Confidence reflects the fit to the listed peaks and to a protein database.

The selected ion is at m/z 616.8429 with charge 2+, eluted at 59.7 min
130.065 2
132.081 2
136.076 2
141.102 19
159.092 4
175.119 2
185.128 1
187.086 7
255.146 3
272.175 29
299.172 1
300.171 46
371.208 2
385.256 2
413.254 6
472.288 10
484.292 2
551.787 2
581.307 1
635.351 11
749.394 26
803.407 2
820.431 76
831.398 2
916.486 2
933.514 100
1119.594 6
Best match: LWIANYSLPR (99%)
Formula: C59H89N15O14
Calculated monoisotopic mass: 1231.6713 Da
Precursor error: -0.1 ppm
Matched intensity: 92%
Bond coverage: 9 of 9
Source protein: U4/U6 small nuclear ribonucleoprotein Prp4 (PRPF4, O43172)
Location: 179-188
Observed mass: 1231.671 Da
Order taken from the database: none
Annotated peaks:
130.065 2 none
132.081 2 none
136.076 2 immonium Y
141.102 19 none
159.092 4 immonium W
175.119 2 y1
185.128 1 internal IA
187.086 7 none
255.146 3 y2-NH3
272.175 29 y2
299.172 1 internal IAN
300.171 46 b2
371.208 2 internal WIA
385.256 2 y3
413.254 6 b3
472.288 10 y4
484.292 2 b4
551.787 2 y9-NH3++
581.307 1 b5-NH3
635.351 11 y5
749.394 26 y6
803.407 2 y7-NH3
820.431 76 y7
831.398 2 b7-NH3
916.486 2 y8-NH3
933.514 100 y8
1119.594 6 y9

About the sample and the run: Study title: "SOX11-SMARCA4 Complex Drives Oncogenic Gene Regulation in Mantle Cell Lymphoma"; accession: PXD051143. The specimen is from Homo sapiens. Sample conditions: strain: JVM2; material: nuclear protein extract; genotype: BioID2 only (control); treatment: doxycycline 0.1 ug/mL and biotin 50 uM; time: 24 h; extract: streptavidin pull-down of biotinylated proteins. The protein sample was treated with trypsin for digestion. MS instrument: Orbitrap Fusion Lumos | fragmentation: HCD.